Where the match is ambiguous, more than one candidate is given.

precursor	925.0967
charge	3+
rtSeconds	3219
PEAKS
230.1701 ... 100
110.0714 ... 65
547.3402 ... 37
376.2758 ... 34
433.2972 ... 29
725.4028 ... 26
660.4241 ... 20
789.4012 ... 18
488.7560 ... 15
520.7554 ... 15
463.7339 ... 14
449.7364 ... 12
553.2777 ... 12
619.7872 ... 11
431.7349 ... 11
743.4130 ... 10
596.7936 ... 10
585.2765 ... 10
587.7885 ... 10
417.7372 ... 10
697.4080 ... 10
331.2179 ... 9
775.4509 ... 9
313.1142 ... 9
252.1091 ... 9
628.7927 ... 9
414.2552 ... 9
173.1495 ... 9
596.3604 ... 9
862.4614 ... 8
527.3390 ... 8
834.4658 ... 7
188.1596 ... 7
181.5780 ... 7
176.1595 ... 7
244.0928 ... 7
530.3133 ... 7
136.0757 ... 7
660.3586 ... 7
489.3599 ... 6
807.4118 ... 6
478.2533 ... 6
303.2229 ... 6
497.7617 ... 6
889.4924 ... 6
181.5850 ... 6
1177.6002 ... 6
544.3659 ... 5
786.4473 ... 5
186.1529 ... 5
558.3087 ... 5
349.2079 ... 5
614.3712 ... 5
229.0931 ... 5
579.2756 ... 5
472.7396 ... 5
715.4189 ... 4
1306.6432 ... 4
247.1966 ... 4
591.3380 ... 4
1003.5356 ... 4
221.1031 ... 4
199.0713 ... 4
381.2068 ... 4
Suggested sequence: (tmt)-TM(ox)LS(ph)EHNESIESSNNDINGK(tmt)
Estimated confidence: high
PTMs: a TMT 6/10/11-plex tag on the N-terminus, oxidation on M2, phosphorylation on S4 and a TMT 6/10/11-plex tag on K20 | Formula: C104[13C]8H184N29[15N]2O46PS | Mass error: +0.1 ppm | Source protein: choline-phosphate cytidylyltransferase (PF3D7_1316600, Q8IEE9) | Protein positions: 539-558 | Species: Plasmodium falciparum | Measured neutral mass: 2772.268 Da | Order not fixed by the main ion series: S4-I10
Labelled peaks:
110.0714: H immonium
229.0931: internal NN
230.1701: whole tag
244.0928: internal NE
252.1091: internal HN
303.2229: a1
331.2179: b1
376.2758: y1
414.2552: b2-CH4SO
433.2972: y2
463.7339: b6-H3PO4++
478.2533: b2
520.7554: b7-H3PO4++
527.3390: b3-CH4SO
530.3133: y3-NH3
547.3402: y3
585.2765: b8-H3PO4++
591.3380: b3
628.7927: b9-H3PO4++
660.3586: b4-H3PO4
660.4241: y4
775.4509: y5
789.4012: b5-H3PO4
889.4924: y6
1003.5356: y7
1177.6002: y9
1306.6432: y10

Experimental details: The biological source of the sample is Plasmodium falciparum 3D7. The digestion used trypsin. Spectra from Orbitrap Eclipse, fragmentation method HCD.